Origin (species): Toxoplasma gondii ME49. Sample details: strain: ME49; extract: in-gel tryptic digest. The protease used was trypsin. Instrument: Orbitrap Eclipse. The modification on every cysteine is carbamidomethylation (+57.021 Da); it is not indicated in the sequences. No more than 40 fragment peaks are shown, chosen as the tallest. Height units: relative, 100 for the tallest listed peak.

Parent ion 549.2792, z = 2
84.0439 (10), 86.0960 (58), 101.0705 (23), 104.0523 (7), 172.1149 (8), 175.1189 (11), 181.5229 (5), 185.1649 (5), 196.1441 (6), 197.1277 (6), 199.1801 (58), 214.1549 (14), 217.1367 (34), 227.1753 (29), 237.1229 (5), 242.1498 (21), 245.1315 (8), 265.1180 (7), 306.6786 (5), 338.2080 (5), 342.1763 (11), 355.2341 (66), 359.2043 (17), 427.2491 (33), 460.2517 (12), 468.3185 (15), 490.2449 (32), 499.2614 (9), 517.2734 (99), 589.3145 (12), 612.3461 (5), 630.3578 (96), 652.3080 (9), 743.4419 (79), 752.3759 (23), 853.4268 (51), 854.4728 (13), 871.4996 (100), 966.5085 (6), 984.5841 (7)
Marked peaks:
m/z 175.1189: y1
m/z 490.2449: y4
m/z 589.3145: y5
m/z 752.3759: y6
m/z 853.4268: y7
m/z 966.5085: y8
m/z 245.1315: b2
m/z 217.1367: a2
m/z 86.0960: imm L/I
m/z 104.0523: imm M
Peptide: MLTYVPSMR (0.99)
Molecular formula: C48H80N12O13S2; Theoretical neutral mass: 1096.5409 Da; Share of listed intensity explained: 24%; Bond coverage: 6 of 8; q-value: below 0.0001; Species: Toxoplasma gondii
Probable co-eluting peptide: IIQILGTPSR [z=2] - b2 227.1753, b3 355.2341, y3 359.2043, y4 460.2517, b4 468.3185, y5 517.2734, y6 630.3578, y7 743.4419, y8 871.4996, y9 984.5841